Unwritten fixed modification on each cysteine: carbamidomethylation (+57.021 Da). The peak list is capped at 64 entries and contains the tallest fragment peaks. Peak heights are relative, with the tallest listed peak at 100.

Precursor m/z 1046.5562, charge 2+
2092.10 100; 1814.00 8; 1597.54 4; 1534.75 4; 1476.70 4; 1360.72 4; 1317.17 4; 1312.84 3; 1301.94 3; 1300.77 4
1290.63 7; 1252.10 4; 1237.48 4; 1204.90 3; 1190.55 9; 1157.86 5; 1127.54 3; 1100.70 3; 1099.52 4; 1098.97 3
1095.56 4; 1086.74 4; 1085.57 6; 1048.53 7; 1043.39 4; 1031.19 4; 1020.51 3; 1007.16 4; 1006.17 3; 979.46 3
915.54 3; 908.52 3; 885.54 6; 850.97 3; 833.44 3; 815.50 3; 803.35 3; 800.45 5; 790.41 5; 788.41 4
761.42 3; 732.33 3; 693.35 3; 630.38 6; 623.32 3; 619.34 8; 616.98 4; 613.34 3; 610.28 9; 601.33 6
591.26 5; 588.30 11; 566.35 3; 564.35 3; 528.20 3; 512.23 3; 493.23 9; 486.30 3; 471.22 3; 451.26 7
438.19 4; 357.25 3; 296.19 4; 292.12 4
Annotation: 451.26 y3 +IYR, 564.35 y4 +L, 915.54 y7 +THL, 800.45 y13^2+, 850.97 y14^2+ +T, 1814.00 y15 +L, 493.23 b4, 588.30 b5-H2O, 2092.10 precursor
Rank 1: DYLTLQSNEITHLLIYR (strong)
Modifications: none
Chemical formula: C95H150N24O29
Calculated mass: 2091.1001 Da
From protein: Disintegrin and metalloproteinase domain-containing protein 18 (Adam18, Q9R157)
Location: 258-274
Protein's organism: Mus musculus
Measured neutral mass: 2091.098 Da
Order not fixed by the main ion series: D1-Y2, L5-I10, T11-L13, I15-R17

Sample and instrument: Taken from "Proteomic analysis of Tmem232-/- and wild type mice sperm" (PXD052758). Organism(s): Mus musculus. Sample details: material: sperm from caudal epididymis; time: 8 weeks old; multiplexed genotypes: Tmem232 knockout and wild type. The digesting enzyme was trypsin. Run on timsTOF Pro. Note that fragments of known charge are reported as if singly charged.